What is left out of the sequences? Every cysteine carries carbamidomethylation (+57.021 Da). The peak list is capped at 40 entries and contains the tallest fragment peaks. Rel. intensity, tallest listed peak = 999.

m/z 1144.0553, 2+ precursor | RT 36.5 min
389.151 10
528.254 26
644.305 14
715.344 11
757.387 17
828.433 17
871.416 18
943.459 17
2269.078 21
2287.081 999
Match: IAMEQAIADSGLSETELSHER - 0.45; or IAMEQAIADSGLSETEISHER - 0.45
Precursor neutral mass: 2286.096 Da
Identified fragments (best match):
2287.08	precursor
528.25	y4
871.42	y7
757.39	b7
828.43	b8
943.46	b9
644.31	b6

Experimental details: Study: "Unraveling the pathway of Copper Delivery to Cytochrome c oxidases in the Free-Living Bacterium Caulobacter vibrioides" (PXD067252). Taxonomy: Caulobacter vibrioides NA1000. The sample: strain: NA1000; material: whole cells. The digesting enzyme was trypsin. Data were collected on timsTOF Pro.